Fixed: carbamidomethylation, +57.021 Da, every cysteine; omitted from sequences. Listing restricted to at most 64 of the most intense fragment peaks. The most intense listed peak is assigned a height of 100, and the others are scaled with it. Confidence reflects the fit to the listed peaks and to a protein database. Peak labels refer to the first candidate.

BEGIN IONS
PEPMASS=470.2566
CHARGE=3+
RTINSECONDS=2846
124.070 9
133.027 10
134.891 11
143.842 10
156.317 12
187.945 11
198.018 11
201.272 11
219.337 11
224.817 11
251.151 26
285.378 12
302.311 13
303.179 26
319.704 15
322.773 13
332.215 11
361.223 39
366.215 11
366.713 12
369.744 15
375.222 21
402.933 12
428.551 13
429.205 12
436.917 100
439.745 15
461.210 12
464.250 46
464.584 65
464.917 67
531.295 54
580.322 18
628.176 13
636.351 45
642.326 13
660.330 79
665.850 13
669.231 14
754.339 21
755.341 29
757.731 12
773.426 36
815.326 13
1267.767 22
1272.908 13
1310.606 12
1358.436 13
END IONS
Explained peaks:
- b2, 251.151
- y2, 303.179
- b6-18^2+, 366.215
- b6-17^2+, 366.713
- b6^2+, 375.222
- b7^2+, 439.745
- precursor-18^3+, 464.250
- precursor-17^3+, 464.584
- precursor-17^3+ iso1, 464.917
- y3, 531.295
- b5, 636.351
- y4-18, 642.326
- y4, 660.330
- y5, 773.426
Sequence: HLKEQLEK(succ)QR (0.99)
Modifications: succinylation on K8 | Monoisotopic mass: 1407.7470 Da | Share of listed intensity explained: 48% | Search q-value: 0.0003 | Measured neutral mass: 1407.748 Da | Residues the ladder does not order: H1-L2, K3-Q5, Q9-R10

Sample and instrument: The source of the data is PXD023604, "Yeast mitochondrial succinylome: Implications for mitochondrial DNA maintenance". Species: Saccharomyces cerevisiae. Sample conditions: material: mitochondria (mitoplasts); genotype: wild type; extract: anti-succinyllysine enrichment. Enzymatic digestion was performed using trypsin. Measured on LTQ Orbitrap Elite (HCD).